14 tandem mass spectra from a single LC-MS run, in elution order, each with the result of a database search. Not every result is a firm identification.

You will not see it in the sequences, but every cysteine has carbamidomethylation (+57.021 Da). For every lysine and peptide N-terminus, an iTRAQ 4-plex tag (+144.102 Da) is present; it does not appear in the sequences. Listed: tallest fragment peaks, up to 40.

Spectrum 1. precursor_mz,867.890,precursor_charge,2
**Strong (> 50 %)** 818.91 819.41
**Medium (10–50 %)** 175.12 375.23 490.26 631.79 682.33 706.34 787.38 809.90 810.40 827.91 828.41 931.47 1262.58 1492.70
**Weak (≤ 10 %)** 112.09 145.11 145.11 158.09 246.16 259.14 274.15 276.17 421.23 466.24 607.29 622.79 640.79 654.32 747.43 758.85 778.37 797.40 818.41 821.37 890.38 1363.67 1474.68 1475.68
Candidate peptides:
- EGGSKS(ph)DSEDVTR (confidence 0.98)
PTMs: phosphorylation on S6; Chemical formula: C60[13C]6H112N19[15N]2O31P; Residues the ladder does not order: G2-K5, S8-E9
Labelled peaks: imm(R-NH3) = 112.09 | cleaved tag = 145.11 | y1-NH3 = 158.09 | y1 = 175.12 | a1 = 246.16 | y2-NH3 = 259.14 | b1 = 274.15 | y2 = 276.17 | y3 = 375.23 | b7-H3PO4++ = 466.24 | y4 = 490.26 | b10-H3PO4++ = 631.79 | y12-H3PO4++ = 682.33 | y6 = 706.34 | b5 = 747.43 | parent-H3PO4++ = 818.91 | parent-H3PO4++ isotope = 819.41 | y7 = 821.37 | y8-H3PO4 = 890.38 | b7-H3PO4 = 931.47 | b10-H3PO4 = 1262.58 | y12-H3PO4 = 1363.67

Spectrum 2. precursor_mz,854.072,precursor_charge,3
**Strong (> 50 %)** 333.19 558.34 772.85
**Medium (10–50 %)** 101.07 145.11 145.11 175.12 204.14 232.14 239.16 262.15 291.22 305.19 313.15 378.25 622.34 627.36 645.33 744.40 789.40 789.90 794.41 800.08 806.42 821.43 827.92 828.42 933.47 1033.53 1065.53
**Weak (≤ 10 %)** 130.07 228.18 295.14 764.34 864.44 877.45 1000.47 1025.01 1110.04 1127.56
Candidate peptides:
- STPSQVTSEEKDGHS(ph)PM(ox)SK (confidence 0.98)
PTMs: phosphorylation on S15 and oxidation on M17; Chemical formula: C94[13C]9H171N27[15N]3O41PS; Residues the ladder does not order: P3-Q5, T7-D12, G13-S15, P16-M17
Labelled peaks: imm(Q) = 101.07 | cleaved tag = 145.11 | a1 = 204.14 | b1 = 232.14 | y1 = 291.22 | int(PSQ-H2O) = 295.14 | a2 = 305.19 | int(PSQ) = 313.15 | b2 = 333.19 | y2 = 378.25 | y4-CH4SO = 558.34 | y4 = 622.34 | b5 = 645.33 | b6 = 744.40 | b12++ = 789.40 | b12++ isotope = 789.90 | b7-NH3 = 828.42 | y8-H3PO4 = 1000.47 | y17-H3PO4++ = 1065.53

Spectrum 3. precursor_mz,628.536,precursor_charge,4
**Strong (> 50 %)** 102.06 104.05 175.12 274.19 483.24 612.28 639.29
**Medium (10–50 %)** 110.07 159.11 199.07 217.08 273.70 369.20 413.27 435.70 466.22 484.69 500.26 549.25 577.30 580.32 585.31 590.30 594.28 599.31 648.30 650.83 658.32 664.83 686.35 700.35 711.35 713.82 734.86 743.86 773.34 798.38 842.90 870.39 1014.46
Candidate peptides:
- RNS(ph)RTEEPTMASESVENGHR (confidence 0.55)
- RNSRT(ph)EEPTMASESVENGHR (confidence 0.40)
The doubt is over which residue is modified.
Labelled peaks, assuming the first: imm(E) = 102.06 | imm(M) = 104.05 | imm(H) = 110.07 | y1 = 175.12 | int(SE-H2O) = 199.07 | int(SE) = 217.08 | y3 = 369.20 | y4-NH3 = 466.22 | y4 = 483.24 | b7-H3PO4++ = 500.26 | b7++ = 549.25 | y5-H2O = 594.28 | b9-H3PO4++ = 599.31 | y5 = 612.28 | b9-H2O++ = 639.29 | b9++ = 648.30 | b10-H3PO4++ = 664.83 | b11-H3PO4++ = 700.35 | y6 = 711.35 | b10++ = 713.82 | b12-H3PO4++ = 743.86 | y7 = 798.38 | y9 = 1014.46

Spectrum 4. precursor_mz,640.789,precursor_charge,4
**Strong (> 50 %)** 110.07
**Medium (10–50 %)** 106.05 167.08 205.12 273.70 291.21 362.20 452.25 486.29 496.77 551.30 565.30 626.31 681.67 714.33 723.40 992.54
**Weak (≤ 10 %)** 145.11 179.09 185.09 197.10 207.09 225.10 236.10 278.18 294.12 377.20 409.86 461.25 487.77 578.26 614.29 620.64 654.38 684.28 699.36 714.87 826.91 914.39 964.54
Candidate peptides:
- RGQPAS(ph)PTAHMVSHSHS(ph)PSVVS (confidence 0.50)
- RGQPAS(ph)PTAHMVS(ph)HSHSPSVVS (confidence 0.15)
- RGQPAS(ph)PTAHMVSHS(ph)HSPSVVS (confidence 0.15)
- RGQPAS(ph)PTAHMVSHSHSPS(ph)VVS (confidence 0.10)
The doubt is over which residue is modified.
Labelled peaks, assuming the first: y1 = 106.05 | imm(H) = 110.07 | cleaved tag = 145.11 | int(PS-H2O) = 167.08 | int(PS) = 185.09 | int(SH-CO) = 197.10 | y2 = 205.12 | int(SH-H2O) = 207.09 | int(SH) = 225.10 | b6-H3PO4++ = 362.20 | b10+++ = 409.86 | b8-H3PO4++ = 461.25 | b3 = 486.29 | b9-H3PO4++ = 496.77 | b10-H3PO4++ = 565.30 | b10++ = 614.29 | b5 = 654.38 | b6-H3PO4 = 723.40 | b9-H3PO4 = 992.54

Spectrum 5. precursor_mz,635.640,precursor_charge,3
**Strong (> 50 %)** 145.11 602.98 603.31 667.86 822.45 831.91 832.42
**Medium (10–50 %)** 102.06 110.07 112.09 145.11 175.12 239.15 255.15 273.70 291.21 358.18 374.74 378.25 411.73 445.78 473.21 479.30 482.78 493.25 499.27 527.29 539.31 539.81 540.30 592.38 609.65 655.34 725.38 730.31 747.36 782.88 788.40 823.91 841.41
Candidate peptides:
- SGS(ph)DAGEVRPPTPASPR (confidence 0.85)
- S(ph)GSDAGEVRPPTPASPR (confidence 0.10)
The doubt is over which residue is modified.
PTMs: phosphorylation on S3; Chemical formula: C73[13C]3H126N24[15N]O30P; Residues the ladder does not order: S1-D4, A5-E7, V8-R9, P10-T12, P13-P16
Labelled peaks, assuming the first: imm(E) = 102.06 | imm(R-NH3) = 112.09 | cleaved tag = 145.11 | y1 = 175.12 | y2-NH3 = 255.15 | b3-H3PO4 = 358.18 | y8++ = 411.73 | b4-H3PO4 = 473.21 | b9-H3PO4++ = 493.25 | y5 = 527.29 | y10++ = 539.31 | y10++ isotope = 539.81 | parent-H3PO4+++ = 602.98 | parent-H3PO4+++ isotope = 603.31 | y13++ = 667.86 | b7-H3PO4 = 730.31 | y16-H3PO4++ = 788.40 | y8 = 822.45

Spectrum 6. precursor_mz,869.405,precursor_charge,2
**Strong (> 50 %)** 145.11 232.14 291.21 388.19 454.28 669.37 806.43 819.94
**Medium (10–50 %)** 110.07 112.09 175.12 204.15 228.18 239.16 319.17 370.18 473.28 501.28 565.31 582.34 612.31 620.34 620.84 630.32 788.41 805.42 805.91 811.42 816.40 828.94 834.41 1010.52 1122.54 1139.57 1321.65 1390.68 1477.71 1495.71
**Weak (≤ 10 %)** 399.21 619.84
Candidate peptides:
- SSS(ph)LEGFHSQYK (confidence 0.98)
PTMs: phosphorylation on S3; Chemical formula: C68[13C]6H113N18[15N]2O26P; Residues the ladder does not order: S3-L4, G6-F7
Labelled peaks: imm(H) = 110.07 | cleaved tag = 145.11 | a1 = 204.15 | b1 = 232.14 | y1 = 291.21 | b2 = 319.17 | b3-H3PO4 = 388.19 | y2 = 454.28 | b4-H3PO4 = 501.28 | y3-NH3 = 565.31 | y3 = 582.34 | b5-H3PO4 = 630.32 | y4 = 669.37 | y5-H2O = 788.41 | y5 = 806.43 | b7-H3PO4 = 834.41 | y7 = 1010.52 | y8-NH3 = 1122.54 | y8 = 1139.57 | y10-H3PO4 = 1321.65

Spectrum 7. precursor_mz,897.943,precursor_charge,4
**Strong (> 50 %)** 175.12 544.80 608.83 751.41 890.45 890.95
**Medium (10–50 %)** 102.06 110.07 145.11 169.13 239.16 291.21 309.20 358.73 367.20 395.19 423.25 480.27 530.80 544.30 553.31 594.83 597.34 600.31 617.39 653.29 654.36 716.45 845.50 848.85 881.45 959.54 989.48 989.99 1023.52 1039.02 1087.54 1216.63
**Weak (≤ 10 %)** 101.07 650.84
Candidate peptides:
- AKEVENEQTPVS(ph)EPEEEKGSQPGPPVER (confidence 0.90)
- AKEVENEQTPVSEPEEEKGS(ph)QPGPPVER (confidence 0.05)
The doubt is over which residue is modified.
PTMs: phosphorylation on S12; Chemical formula: C141[13C]9H243N39[15N]3O57P; Residues the ladder does not order: A1-E3, T9-E13, P14-K18, G19-Q21, P24-E27
Labelled peaks, assuming the first: imm(Q) = 101.07 | imm(E) = 102.06 | cleaved tag = 145.11 | y1 = 175.12 | b3++ = 309.20 | b4++ = 358.73 | y7-H2O++ = 367.20 | b5++ = 423.25 | b6++ = 480.27 | b7++ = 544.80 | y5 = 597.34 | b8-NH3++ = 600.31 | b8++ = 608.83 | b3 = 617.39 | b9-NH3++ = 650.84 | y6 = 654.36 | b4 = 716.45 | y7 = 751.41 | b5 = 845.50 | y15-H2O++ = 881.45 | y15++ = 890.45 | y15++ isotope = 890.95 | b6 = 959.54 | y17-H3PO4++ = 989.48 | y17-H3PO4++ isotope = 989.99 | y10 = 1023.52 | y18-H3PO4++ = 1039.02 | y19-H3PO4++ = 1087.54 | b8 = 1216.63

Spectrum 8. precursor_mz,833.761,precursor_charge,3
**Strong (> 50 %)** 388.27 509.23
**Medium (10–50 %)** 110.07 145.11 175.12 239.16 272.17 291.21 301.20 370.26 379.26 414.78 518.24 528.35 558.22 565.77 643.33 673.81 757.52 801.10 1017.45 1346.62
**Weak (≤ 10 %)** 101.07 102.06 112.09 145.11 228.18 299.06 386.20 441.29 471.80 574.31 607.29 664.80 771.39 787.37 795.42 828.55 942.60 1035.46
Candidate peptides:
- GRSES(ph)QMDITDINAPKPK (confidence 0.95)
PTMs: phosphorylation on S5; Chemical formula: C94[13C]9H176N28[15N]3O36PS; Residues the ladder does not order: G1-E4, S5-D8, I9-D11, P15-K16
Labelled peaks: imm(Q) = 101.07 | imm(E) = 102.06 | imm(R-NH3) = 112.09 | cleaved tag = 145.11 | y1 = 291.21 | y2-H2O = 370.26 | y4++ = 379.26 | b6-H3PO4++ = 386.20 | y2 = 388.27 | y5++ = 414.78 | int(APK) = 441.29 | y6++ = 471.80 | b8-H3PO4++ = 509.23 | y7++ = 528.35 | b8++ = 558.22 | b9-H3PO4++ = 565.77 | b4 = 574.31 | b5-H3PO4 = 643.33 | b11-H3PO4++ = 673.81 | y4 = 757.52 | b6-H3PO4 = 771.39 | b13-H3PO4++ = 787.37 | parent-H3PO4+++ = 801.10 | y5 = 828.55 | y6 = 942.60 | b8-H3PO4 = 1017.45 | b11-H3PO4 = 1346.62

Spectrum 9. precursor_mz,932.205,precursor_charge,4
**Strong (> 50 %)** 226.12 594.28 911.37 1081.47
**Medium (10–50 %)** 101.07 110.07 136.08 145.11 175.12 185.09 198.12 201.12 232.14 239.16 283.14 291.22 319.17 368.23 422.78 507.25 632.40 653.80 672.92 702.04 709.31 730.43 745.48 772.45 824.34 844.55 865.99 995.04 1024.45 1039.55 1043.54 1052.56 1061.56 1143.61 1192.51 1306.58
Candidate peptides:
- SKQLVNNKDTTS(ph)FEDISPQGISDDSSTGSR (confidence 0.45)
- SKQLVNNKDTT(ph)SFEDISPQGISDDSSTGSR (confidence 0.30)
- SKQLVNNKDT(ph)TSFEDISPQGISDDSSTGSR (confidence 0.20)
The doubt is over which residue is modified.
Labelled peaks, assuming the first: imm(Q) = 101.07 | cleaved tag = 145.11 | y1 = 175.12 | int(SP) = 185.09 | int(PQ-CO) = 198.12 | int(IS) = 201.12 | int(PQ) = 226.12 | b1 = 232.14 | int(PQG) = 283.14 | y3 = 319.17 | b5++ = 422.78 | y5 = 507.25 | y6 = 594.28 | b3 = 632.40 | y13++ = 653.80 | b8++ = 672.92 | y7 = 709.31 | b9++ = 730.43 | b4 = 745.48 | b10-NH3++ = 772.45 | y8 = 824.34 | b5 = 844.55 | b12-H3PO4++ = 865.99 | y9 = 911.37 | y10 = 1024.45 | b15-H3PO4++ = 1061.56 | y11 = 1081.47 | y12-NH3 = 1192.51 | y13 = 1306.58

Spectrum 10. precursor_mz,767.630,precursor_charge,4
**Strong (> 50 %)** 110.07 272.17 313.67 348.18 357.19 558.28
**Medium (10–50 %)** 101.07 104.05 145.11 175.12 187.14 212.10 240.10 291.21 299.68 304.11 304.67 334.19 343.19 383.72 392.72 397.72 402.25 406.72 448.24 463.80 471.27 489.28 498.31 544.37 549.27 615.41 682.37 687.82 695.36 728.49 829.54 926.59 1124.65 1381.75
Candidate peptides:
- SGISHSVTSDMQTIEQES(ph)PTLAKPR (confidence 0.98)
PTMs: phosphorylation on S18; Chemical formula: C120[13C]6H212N35[15N]2O47PS; Residues the ladder does not order: S1-I3, T8-D10, M11-Q12, T13-S18
Labelled peaks: imm(Q) = 101.07 | imm(M) = 104.05 | imm(H) = 110.07 | cleaved tag = 145.11 | y1 = 175.12 | y2 = 272.17 | int(TSD) = 304.11 | b5-H2O++ = 304.67 | b5++ = 313.67 | b6-H2O++ = 348.18 | b6++ = 357.19 | b7-H2O++ = 397.72 | b3 = 402.25 | b7++ = 406.72 | b8-H2O++ = 448.24 | y7++ = 463.80 | b4-H2O = 471.27 | b4 = 489.28 | y8-H3PO4++ = 498.31 | y3 = 544.37 | b10-H2O++ = 549.27 | b10++ = 558.28 | y4 = 615.41 | b12++ = 687.82 | b6-H2O = 695.36 | y5 = 728.49 | y6 = 829.54 | y7 = 926.59 | y9-H3PO4 = 1124.65 | y11-H3PO4 = 1381.75

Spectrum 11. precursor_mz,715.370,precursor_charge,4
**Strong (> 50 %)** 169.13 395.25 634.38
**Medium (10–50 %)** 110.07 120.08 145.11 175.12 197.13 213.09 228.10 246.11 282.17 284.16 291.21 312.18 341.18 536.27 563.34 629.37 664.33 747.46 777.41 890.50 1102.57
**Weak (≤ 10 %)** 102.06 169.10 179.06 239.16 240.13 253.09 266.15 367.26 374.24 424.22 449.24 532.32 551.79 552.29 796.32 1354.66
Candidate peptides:
- HIPAALPVS(ph)GTLSSSNPDLLQSHHR (confidence 0.25)
- HIPAALPVSGTLSS(ph)SNPDLLQSHHR (confidence 0.20)
- HIPAALPVSGTLS(ph)SSNPDLLQSHHR (confidence 0.20)
- HIPAALPVSGTLSSS(ph)NPDLLQSHHR (confidence 0.20)
- another sequence or form (confidence 0.15)
The doubt is over which residue is modified.
Labelled peaks, assuming the first: imm(H) = 110.07 | cleaved tag = 145.11 | int(PA) = 169.10 | int(PV-CO) = 169.13 | y1 = 175.12 | int(PV) = 197.13 | int(PD) = 213.09 | int(PAA) = 240.13 | b1 = 282.17 | y2 = 312.18 | a2 = 367.26 | b6++ = 374.24 | b2 = 395.25 | y3 = 449.24 | y4 = 536.27 | y9++ = 551.79 | y9++ isotope = 552.29 | b4 = 563.34 | b5 = 634.38 | y5 = 664.33 | b6 = 747.46 | y6 = 777.41 | y7 = 890.50 | y9 = 1102.57

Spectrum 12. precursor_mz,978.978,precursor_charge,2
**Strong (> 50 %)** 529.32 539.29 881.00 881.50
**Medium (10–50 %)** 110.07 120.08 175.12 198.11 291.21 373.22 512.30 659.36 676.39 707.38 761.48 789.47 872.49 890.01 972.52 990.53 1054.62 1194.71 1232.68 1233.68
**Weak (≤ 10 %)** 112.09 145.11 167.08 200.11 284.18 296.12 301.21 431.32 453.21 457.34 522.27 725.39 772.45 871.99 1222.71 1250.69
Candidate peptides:
- RIDFIPVS(ph)PAPS(ph)PTR (confidence 0.99)
PTMs: phosphorylation on S8 and phosphorylation on S12; Chemical formula: C79[13C]3H135N22[15N]O28P2; Residues the ladder does not order: I2-D3, P6-S12, P13-T14
Labelled peaks: imm(R-NH3) = 112.09 | imm(F) = 120.08 | cleaved tag = 145.11 | y1 = 175.12 | b1 = 301.21 | y3 = 373.22 | b3-NH3 = 512.30 | b3 = 529.32 | y5-H3PO4 = 539.29 | b4-NH3 = 659.36 | b4 = 676.39 | y7-H3PO4 = 707.38 | a5 = 761.48 | b5-NH3 = 772.45 | b5 = 789.47 | b8-H3PO4 = 1054.62 | b10-H3PO4 = 1222.71

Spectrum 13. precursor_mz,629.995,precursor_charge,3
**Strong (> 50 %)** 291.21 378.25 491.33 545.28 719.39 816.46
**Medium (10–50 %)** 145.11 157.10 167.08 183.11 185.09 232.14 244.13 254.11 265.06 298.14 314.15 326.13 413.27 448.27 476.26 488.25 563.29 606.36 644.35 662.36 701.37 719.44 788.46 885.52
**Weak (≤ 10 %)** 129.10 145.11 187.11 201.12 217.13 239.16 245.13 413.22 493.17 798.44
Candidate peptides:
- SPFSVGVS(ph)PSLDLSK (confidence 0.60)
- SPFSVGVSPS(ph)LDLSK (confidence 0.40)
The doubt is over which residue is modified.
Labelled peaks, assuming the first: int(VG-CO) = 129.10 | cleaved tag = 145.11 | int(VG) = 157.10 | int(PS-H2O) = 167.08 | int(SL-H2O) = 183.11 | int(PS) = 185.09 | int(SV) = 187.11 | int(SL) = 201.12 | int(PF-CO) = 217.13 | b1 = 232.14 | int(SVG) = 244.13 | int(PF) = 245.13 | int(S(ph)P) = 265.06 | y1 = 291.21 | y2 = 378.25 | a3 = 448.27 | b3 = 476.26 | int(PFSVG) = 488.25 | y3 = 491.33 | b4-H2O = 545.28 | b4 = 563.29 | y4 = 606.36 | b5-H2O = 644.35 | b5 = 662.36 | b6-H2O = 701.37 | b6 = 719.39 | y5 = 719.44 | y6-H2O = 788.46 | y7-H2O = 885.52

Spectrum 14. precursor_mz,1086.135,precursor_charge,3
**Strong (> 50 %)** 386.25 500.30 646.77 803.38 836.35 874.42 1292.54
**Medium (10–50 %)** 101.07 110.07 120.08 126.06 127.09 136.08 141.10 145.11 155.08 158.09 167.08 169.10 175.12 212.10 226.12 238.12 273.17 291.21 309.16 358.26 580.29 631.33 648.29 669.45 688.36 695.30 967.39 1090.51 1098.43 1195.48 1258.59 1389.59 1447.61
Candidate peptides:
- GAINMGDAFS(ph)PAPAGTQGPPPMMGMNMNNR (confidence 0.99)
PTMs: phosphorylation on S10; Chemical formula: C129[13C]3H211N39[15N]O44PS5; Residues the ladder does not order: G1-A2, F9-G18, G24-M25, N26-N29
Labelled peaks: imm(Q) = 101.07 | imm(F) = 120.08 | int(GP-CO) = 127.09 | int(PA-CO) = 141.10 | cleaved tag = 145.11 | int(GP) = 155.08 | y1-NH3 = 158.09 | int(PA) = 169.10 | y1 = 175.12 | int(PAG) = 226.12 | b2 = 273.17 | a3 = 358.26 | b3 = 386.25 | b4 = 500.30 | b5 = 631.33 | y11++ = 646.77 | y5 = 648.29 | b6 = 688.36 | y12++ = 695.30 | b7 = 803.38 | y7 = 836.35 | b8 = 874.42 | y8 = 967.39 | b10-H3PO4 = 1090.51 | y9 = 1098.43 | y10 = 1195.48 | b12-H3PO4 = 1258.59 | y11 = 1292.54 | y12 = 1389.59

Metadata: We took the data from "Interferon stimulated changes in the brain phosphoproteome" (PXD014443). The analysed material came from Mus musculus. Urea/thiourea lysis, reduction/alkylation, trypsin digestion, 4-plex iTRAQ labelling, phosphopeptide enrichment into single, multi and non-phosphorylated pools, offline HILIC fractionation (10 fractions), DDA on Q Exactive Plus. Experimental condition: material: primary astrocytes; extract: singly phosphorylated peptides; fraction: 2. Protein cleavage by trypsin.